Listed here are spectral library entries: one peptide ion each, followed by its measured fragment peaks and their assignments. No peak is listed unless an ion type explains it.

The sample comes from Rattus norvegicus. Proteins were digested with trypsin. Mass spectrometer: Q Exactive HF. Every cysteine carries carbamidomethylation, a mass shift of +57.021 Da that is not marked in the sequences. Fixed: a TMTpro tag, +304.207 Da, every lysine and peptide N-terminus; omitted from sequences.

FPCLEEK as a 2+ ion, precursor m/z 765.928
peak 1061.562 0.073 = y(6)-H2O
peak 982.520 0.103 = y(5)
peak 951.494 0.172 = b(5)
peak 709.406 0.199 = y(3)
peak 709.365 0.085 = b(3)
peak 691.393 0.040 = y(3)-H2O
peak 681.372 0.032 = a(3)
peak 629.260 0.065 = int. PCLEE
peak 580.362 0.294 = y(2)
peak 562.351 0.040 = y(2)-H2O
peak 540.290 0.061 = y(6)++
peak 500.217 0.063 = int. PCLE
peak 452.283 1.000 = b(1)
peak 451.320 0.560 = y(1)
peak 424.288 0.504 = a(1)
peak 371.175 0.073 = int. PCL
peak 305.214 0.441 = intact tag
peak 120.081 0.134 = imm(F)
ID confidence: 0.99

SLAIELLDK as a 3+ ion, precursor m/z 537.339
peak 931.578 0.120 = b(6)
peak 921.555 0.022 = y(5)
peak 818.494 1.000 = b(5)
peak 792.514 0.080 = y(4)
peak 790.498 0.068 = a(5)
peak 774.503 0.012 = y(4)-H2O
peak 689.451 0.579 = b(4)
peak 679.431 0.311 = y(3)
peak 661.457 0.041 = a(4)
peak 661.418 0.012 = y(3)-H2O
peak 576.367 0.933 = b(3)
peak 566.346 0.745 = y(2)
peak 548.373 0.052 = a(3)
peak 548.336 0.026 = y(2)-H2O
peak 505.330 0.184 = b(2)
peak 487.320 0.015 = b(2)-H2O
peak 477.335 0.018 = a(2)
peak 451.320 0.326 = y(1)
peak 392.246 0.061 = b(1)
peak 305.214 0.059 = intact tag
peak 243.134 0.063 = int. IE
peak 229.118 0.014 = int. LD
peak 227.175 0.015 = int. LL
peak 215.139 0.053 = int. IE-CO
peak 201.123 0.014 = int. LD-CO
peak 199.180 0.051 = int. LL-CO
ID confidence: 0.99

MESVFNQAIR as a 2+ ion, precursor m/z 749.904
peak 1498.800 1.000 = prec
peak 1211.604 0.029 = b(8)
peak 1140.568 0.029 = b(7)
peak 1063.553 0.086 = y(9)
peak 1012.509 0.043 = b(6)
peak 934.510 0.103 = y(8)
peak 898.466 0.061 = b(5)
peak 847.478 0.020 = y(7)
peak 740.899 0.015 = prec-H2O++
peak 733.388 0.016 = b(4)-H2O
peak 652.330 0.045 = b(3)
peak 634.319 0.011 = b(3)-H2O
peak 601.341 0.015 = y(5)
peak 584.315 0.020 = y(5)-NH3
peak 565.298 0.030 = b(2)
peak 487.299 0.017 = y(4)
peak 436.255 0.038 = b(1)
peak 408.260 0.018 = a(1)
peak 359.240 0.014 = y(3)
peak 305.214 0.023 = intact tag
peak 288.203 0.011 = y(2)
peak 271.176 0.018 = y(2)-NH3
peak 175.119 0.094 = y(1)
peak 158.092 0.014 = y(1)-NH3
peak 120.081 0.037 = imm(F)
ID confidence: 0.99

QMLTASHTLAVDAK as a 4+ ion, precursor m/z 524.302
peak 1572.839 0.034 = b(12)
peak 1555.808 0.048 = b(12)-NH3
peak 1554.824 0.044 = b(12)-H2O
peak 1358.742 0.126 = b(10)
peak 1341.719 0.253 = b(10)-NH3
peak 1287.705 0.079 = b(9)
peak 1270.683 0.172 = b(9)-NH3
peak 1259.710 0.039 = a(9)
peak 1174.620 0.147 = b(8)
peak 1157.595 0.432 = b(8)-NH3
peak 1156.610 0.161 = b(8)-H2O
peak 1073.572 0.093 = b(7)
peak 1056.549 0.202 = b(7)-NH3
peak 1055.562 0.065 = b(7)-H2O
peak 936.514 0.043 = b(6)
peak 919.488 0.151 = b(6)-NH3
peak 918.503 0.077 = b(6)-H2O
peak 832.456 0.056 = b(5)-NH3
peak 807.492 0.058 = y(5)
peak 761.417 0.028 = b(4)-NH3
peak 736.453 0.083 = y(4)
peak 718.443 0.025 = y(4)-H2O
peak 637.384 0.495 = y(3)
peak 619.374 0.078 = y(3)-H2O
peak 528.285 0.081 = b(7)-H2O++
peak 522.357 0.459 = y(2)
peak 451.320 1.000 = y(1)
peak 305.214 0.145 = intact tag
peak 215.139 0.027 = int. LT
peak 215.103 0.041 = int. VD
peak 187.144 0.033 = int. LT-CO
peak 187.071 0.037 = int. DA
peak 159.076 0.160 = int. AS
peak 141.066 0.025 = int. AS-H2O
peak 110.071 0.295 = imm(H)
ID confidence: 0.99

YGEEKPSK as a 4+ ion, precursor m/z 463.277
peak 1215.687 0.287 = b(5)
peak 1196.747 0.038 = y(5)
peak 1187.692 0.134 = a(5)
peak 1067.707 0.108 = y(4)
peak 783.385 0.084 = b(4)
peak 755.390 0.029 = a(4)
peak 748.414 0.011 = int. GEEK
peak 663.399 0.010 = y(6)++
peak 654.342 0.330 = b(3)
peak 635.405 1.000 = y(3)
peak 626.347 0.071 = a(3)
peak 617.395 0.015 = y(3)-H2O
peak 562.352 0.175 = int. EK
peak 544.341 0.012 = int. EK-H2O
peak 538.352 0.523 = y(2)
peak 525.299 0.509 = b(2)
peak 520.342 0.018 = y(2)-H2O
peak 497.305 0.019 = a(2)
peak 451.320 0.267 = y(1)
peak 440.283 0.427 = a(1)
peak 316.114 0.015 = int. GEE
peak 305.215 0.502 = intact tag
peak 259.092 0.039 = int. EE
peak 241.082 0.073 = int. EE-H2O
peak 231.098 0.016 = int. EE-CO
peak 187.071 0.096 = int. GE
peak 185.092 0.027 = int. PS
peak 167.081 0.010 = int. PS-H2O
peak 159.076 0.045 = int. GE-CO
peak 157.097 0.047 = int. PS-CO
ID confidence: 0.99